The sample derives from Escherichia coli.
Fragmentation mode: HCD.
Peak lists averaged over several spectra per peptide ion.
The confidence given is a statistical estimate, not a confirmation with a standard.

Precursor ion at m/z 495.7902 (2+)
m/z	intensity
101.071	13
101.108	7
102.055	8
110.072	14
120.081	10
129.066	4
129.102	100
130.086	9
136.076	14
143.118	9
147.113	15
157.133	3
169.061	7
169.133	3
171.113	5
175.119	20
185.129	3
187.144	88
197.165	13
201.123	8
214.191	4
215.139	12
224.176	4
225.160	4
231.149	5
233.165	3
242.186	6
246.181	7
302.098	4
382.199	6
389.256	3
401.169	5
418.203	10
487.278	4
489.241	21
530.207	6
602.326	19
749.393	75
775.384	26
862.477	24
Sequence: KIFLAGGER
Estimated confidence: confident
Not ruled out: none
Molecular formula: C45H75N13O12
Calculated monoisotopic mass: 989.5658 Da
Backbone bonds with an ion: 6 of 8
Protein: Uncharacterized transcriptional regulator YjhU (yjhU, P39356)
Annotated peaks: a1 101.108; imm(E) 102.055; imm(F) 120.081; y1 175.119; a2 214.191; b2-18 224.176; b2-17 225.160; b2 242.186; b3 389.256; y4 418.203; parent-17^2 487.278; y5 489.241; y6 602.326; y7 749.393; y8 862.477